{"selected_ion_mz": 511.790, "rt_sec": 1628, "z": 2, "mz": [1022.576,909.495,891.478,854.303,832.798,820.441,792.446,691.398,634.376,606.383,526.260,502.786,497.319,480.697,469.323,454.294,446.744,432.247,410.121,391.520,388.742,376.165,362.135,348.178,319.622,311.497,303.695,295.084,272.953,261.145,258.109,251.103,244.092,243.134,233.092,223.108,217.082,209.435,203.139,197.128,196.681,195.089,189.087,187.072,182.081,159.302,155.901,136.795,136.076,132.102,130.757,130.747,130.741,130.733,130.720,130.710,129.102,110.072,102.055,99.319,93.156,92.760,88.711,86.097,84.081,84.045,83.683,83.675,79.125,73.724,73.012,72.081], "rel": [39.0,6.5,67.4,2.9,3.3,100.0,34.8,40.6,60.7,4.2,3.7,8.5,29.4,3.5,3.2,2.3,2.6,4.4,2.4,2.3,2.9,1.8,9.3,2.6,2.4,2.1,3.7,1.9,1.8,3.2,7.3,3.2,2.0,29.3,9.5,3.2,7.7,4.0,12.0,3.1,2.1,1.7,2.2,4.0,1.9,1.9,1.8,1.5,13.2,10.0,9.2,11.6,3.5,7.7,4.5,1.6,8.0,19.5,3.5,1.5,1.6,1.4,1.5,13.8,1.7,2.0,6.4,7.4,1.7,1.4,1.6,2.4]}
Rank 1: RQVLHGEAL
Assignment confidence: 98%
Formula: C44H75N15O13 | Cleavages seen: 5 of 8 | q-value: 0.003 | Protein: Adenylyltransferase and sulfurtransferase MOCS3 (MOCS3, O95396) | Neutral mass: 1021.565 Da | Residues the ladder does not order: R1-L4
Fragment assignments: 72.08 = imm. V, 84.05 = imm. E-H2O, 86.10 = imm. L/I, 102.06 = imm. E, 110.07 = imm. H, 132.10 = y1, 187.07 = internal-GE, 195.09 = internal-HG, 203.14 = y2, 258.11 = internal-GEA, 469.32 = a4, 497.32 = b4, 502.79 = p-H2O²⁺, 526.26 = y5, 606.38 = a5, 634.38 = b5, 691.40 = b6, 792.45 = a7, 820.44 = b7, 891.48 = b8, 1022.58 = p

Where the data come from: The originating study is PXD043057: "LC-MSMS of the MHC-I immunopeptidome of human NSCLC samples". Organism: Homo sapiens. Conditions of this sample: material: lung tumor tissue; clinical group: non-small cell lung carcinoma; extract: MHC class I immunoprecipitation (W6/32), eluted peptides. These are peptides measured without any protease digest. Tandem mass spectra were obtained on orbitrap.